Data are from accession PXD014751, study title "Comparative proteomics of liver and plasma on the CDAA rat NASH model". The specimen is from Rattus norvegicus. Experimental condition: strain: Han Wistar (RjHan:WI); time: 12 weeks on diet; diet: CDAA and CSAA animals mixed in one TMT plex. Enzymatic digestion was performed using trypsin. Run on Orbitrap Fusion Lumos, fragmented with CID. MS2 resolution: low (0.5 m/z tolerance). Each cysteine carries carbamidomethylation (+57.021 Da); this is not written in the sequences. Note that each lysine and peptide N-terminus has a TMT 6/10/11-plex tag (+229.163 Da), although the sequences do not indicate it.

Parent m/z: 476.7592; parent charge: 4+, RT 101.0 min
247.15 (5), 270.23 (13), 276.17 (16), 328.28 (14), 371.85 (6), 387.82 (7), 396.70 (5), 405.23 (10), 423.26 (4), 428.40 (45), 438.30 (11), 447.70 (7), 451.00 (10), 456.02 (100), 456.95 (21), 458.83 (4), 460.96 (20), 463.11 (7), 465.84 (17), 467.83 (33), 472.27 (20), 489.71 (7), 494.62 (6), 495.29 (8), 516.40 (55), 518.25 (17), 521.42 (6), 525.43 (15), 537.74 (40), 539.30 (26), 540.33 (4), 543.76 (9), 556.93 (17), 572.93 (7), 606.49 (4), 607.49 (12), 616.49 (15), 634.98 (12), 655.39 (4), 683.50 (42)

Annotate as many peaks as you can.
mz,ion
270.23,b3++
276.17,y2
328.28,y5++
396.70,b6++
405.23,y3
428.40,y7++
438.30,b2
456.02,y13+++
458.83,b8-H2O++
467.83,b8++
472.27,p-H2O++++
516.40,b9-H2O++
518.25,y4
525.43,b9++
539.30,b3
540.33,b3 isotope
556.93,y10++
572.93,b10-H2O++
606.49,y11++
616.49,b11-H2O++
634.98,y12++
655.39,y5
683.50,y13++

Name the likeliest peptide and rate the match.
1. AHTPGVAADLSHIETR | high

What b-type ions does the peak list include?
b2, b3, b6, b8 and b9.